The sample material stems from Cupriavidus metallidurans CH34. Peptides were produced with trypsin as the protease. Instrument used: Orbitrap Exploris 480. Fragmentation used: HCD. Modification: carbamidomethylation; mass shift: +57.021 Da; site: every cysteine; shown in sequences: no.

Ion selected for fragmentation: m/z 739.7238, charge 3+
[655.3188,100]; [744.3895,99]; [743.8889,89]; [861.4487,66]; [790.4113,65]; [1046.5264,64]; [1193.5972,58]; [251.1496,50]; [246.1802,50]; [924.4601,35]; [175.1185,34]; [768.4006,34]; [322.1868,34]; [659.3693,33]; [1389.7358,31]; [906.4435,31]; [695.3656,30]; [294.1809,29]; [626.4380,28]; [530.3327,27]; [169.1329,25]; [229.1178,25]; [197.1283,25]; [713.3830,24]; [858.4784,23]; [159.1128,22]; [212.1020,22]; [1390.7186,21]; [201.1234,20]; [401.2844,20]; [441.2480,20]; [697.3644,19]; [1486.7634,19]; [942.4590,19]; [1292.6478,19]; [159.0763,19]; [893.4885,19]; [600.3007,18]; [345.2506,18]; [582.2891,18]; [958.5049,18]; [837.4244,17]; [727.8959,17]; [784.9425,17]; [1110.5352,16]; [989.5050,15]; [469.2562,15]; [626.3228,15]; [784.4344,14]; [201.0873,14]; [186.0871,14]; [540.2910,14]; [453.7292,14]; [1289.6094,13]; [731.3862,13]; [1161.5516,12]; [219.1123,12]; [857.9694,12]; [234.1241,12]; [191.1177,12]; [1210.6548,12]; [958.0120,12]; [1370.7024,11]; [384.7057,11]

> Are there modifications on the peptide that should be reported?
No, none to report.

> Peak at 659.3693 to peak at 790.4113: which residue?
Measured gap 131.0420 versus residue mass 131.0405: a match to methionine (M).

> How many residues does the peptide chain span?
Peptide length = 21 residues.

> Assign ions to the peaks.
- y1+ +R, 175.1185
- y3+ +LL, 401.2844
- y4+ +E, 530.3327
- y5+ +E, 659.3693
- y6+ +M, 790.4113
- y7+ +A, 861.4487
- y8+ +Q, 989.5050
- y9+ +G, 1046.5264
- y10+ +F, 1193.5972
- y12++ +PV, 695.3656
- y13+ +P, 1486.7634
- y13++, 743.8889
- b2+ +AS, 159.0763
- b8+, 731.3862
- b3-H2O+, 212.1020
- b7-H2O+, 600.3007
- b8-H2O+, 713.3830
- b13-H2O+, 1210.6548
- int. PPV, 294.1809
- int. PPVF, 441.2480
- y13++ isotope, 744.3895

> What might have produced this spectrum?
ASASSLTLPPVFGQAMEELLR (99%)

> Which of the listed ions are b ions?
b2 and b8.

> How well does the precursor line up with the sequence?
The deviation from the calculated m/z of 739.7243 is -0.7 ppm.